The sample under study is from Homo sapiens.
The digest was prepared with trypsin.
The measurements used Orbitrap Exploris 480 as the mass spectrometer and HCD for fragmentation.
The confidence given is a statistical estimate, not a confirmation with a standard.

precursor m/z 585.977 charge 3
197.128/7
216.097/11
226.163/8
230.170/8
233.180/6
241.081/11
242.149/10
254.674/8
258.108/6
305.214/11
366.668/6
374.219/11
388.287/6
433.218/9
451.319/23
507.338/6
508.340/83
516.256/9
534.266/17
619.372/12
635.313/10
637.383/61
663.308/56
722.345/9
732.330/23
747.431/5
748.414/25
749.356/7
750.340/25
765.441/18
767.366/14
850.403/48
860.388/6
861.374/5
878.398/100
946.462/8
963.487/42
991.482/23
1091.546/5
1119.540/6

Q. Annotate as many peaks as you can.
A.
451.319,y1
226.163,y1^2
508.340,y2
254.674,y2^2
637.383,y3
765.441,y4
433.218,b3
534.266,b4
663.308,b5
750.340,b6
878.398,b7
991.482,b8
1119.540,b9
619.372,y3-18
747.431,y4-18
748.414,y4-17
374.219,y4-18^2
516.256,b4-18
732.330,b6-18
366.668,b6-18^2
860.388,b7-18
861.374,b7-17
635.313,a5
722.345,a6
850.403,a7
963.487,a8
1091.546,a9
216.097,SQ internal
242.149,QL internal
258.108,QE internal
305.214,whole tag

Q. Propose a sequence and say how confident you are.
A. REFTESQLQEGK(+304.21), confident